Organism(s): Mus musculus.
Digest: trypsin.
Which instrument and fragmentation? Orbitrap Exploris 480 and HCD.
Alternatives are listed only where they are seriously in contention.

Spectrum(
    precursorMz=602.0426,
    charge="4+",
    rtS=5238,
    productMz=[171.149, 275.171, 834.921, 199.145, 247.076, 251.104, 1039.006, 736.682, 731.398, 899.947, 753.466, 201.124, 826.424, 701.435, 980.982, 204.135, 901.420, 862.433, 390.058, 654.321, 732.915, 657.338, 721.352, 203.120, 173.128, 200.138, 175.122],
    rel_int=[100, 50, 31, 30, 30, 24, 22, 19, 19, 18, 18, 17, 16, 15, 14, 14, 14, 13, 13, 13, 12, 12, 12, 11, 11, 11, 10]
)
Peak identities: 204.135 y2; 275.171 y3; 731.398 y7; 862.433 y8; 721.352 y13(2+); 834.921 y15(2+); 980.982 y17(2+); 654.321 y17(3+); 199.145 b2; 826.424 y15-17(2+); 171.149 a2; 200.138 internal-KA; 247.076 internal-MD
Peptide: VVMDYENLEKANHMEVLDAGK, fairly high, 90%
Formula: C103H165N27O35S2 | Monoisotopic mass: 2404.1403 Da | Intensity explained: 62% | Bonds covered: 8 of 20 | Source protein: Purine nucleoside phosphorylase (Pnp, P23492) | Position in protein: 245-265 | Species: Mus musculus